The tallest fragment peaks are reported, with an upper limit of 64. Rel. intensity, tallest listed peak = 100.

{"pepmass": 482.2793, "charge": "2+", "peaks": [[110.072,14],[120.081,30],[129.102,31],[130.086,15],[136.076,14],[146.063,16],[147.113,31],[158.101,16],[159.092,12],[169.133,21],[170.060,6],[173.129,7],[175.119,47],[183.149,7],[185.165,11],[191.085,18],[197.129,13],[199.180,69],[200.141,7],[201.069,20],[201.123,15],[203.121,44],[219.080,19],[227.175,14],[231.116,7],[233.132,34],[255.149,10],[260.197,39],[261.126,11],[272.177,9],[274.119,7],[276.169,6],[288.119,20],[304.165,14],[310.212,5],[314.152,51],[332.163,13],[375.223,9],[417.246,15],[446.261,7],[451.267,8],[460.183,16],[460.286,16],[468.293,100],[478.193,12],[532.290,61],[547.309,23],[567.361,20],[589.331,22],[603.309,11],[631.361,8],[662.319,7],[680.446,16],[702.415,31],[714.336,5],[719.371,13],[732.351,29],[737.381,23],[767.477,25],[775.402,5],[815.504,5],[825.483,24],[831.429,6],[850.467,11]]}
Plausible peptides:
- LLW(+3.99)TADLK (fairly confident, 90%)
Modifications: oxidation to kynurenine on W3
Monoisotopic mass: 962.5437 Da
Precursor error: +0.4 ppm
Share of listed intensity explained: 29%
Bonds covered: 7 of 7
Order not shown by the fragments: none
Assignments: y1-H2O at 129.10; y1-NH3 at 130.09; y1 at 147.11; immonium W at 159.09; a2 at 199.18; b2 at 227.18; y2 at 260.20; internal TAD at 288.12; y3 at 375.22; b3 at 417.25; y4 at 446.26; internal W(+3.99)TAD at 478.19; y5 at 547.31; b5 at 589.33; y6-H2O at 719.37; y6 at 737.38; y7 at 850.47

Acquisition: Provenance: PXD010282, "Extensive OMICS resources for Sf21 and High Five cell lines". Species listed for the study: Spodoptera frugiperda and Trichoplusia ni. Sample details: strain: Sf21; material: cells; extract: tryptic peptides, high pH reversed-phase prefractionated; method: MaxQuant Andromeda peak list, HCD FTMS. The peptides come from proteins digested with trypsin. Peaks come from MaxQuant's processed lists, in which most multiply charged fragments are given as 1+.